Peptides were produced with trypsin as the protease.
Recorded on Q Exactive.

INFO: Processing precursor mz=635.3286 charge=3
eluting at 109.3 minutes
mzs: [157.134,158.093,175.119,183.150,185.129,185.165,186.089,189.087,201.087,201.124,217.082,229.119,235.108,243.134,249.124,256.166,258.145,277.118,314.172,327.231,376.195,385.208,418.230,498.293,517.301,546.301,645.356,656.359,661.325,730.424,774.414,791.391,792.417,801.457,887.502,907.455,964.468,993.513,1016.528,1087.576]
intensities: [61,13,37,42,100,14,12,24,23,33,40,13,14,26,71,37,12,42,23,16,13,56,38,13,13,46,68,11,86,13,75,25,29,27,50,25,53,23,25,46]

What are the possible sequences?
IAALESAVNAGDFGAVAAEK
Conf.: 0.99
Not ruled out: -

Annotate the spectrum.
{"157.134": "a2+", "158.093": "internal NA-CO", "185.129": "b2+", "186.089": "internal NA", "189.087": "internal ES-CO", "201.087": "internal AE", "217.082": "internal ES", "243.134": "internal LE", "256.166": "b3+", "258.145": "y2-H2O+", "314.172": "internal ALE", "385.208": "internal AALE", "418.230": "y4+", "498.293": "b5+", "517.301": "y5+", "645.356": "y7+", "656.359": "b7+", "774.414": "y8-H2O+", "792.417": "y8+", "907.455": "y9+", "964.468": "y10+"}

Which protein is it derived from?
Photosystem II Psb31 protein domain-containing protein (THAPSDRAFT_24769, B8CC14, Thalassiosira pseudonana), residues 74 to 93.

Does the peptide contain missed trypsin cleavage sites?
No.

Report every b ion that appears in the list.
b2, b3, b5 and b7.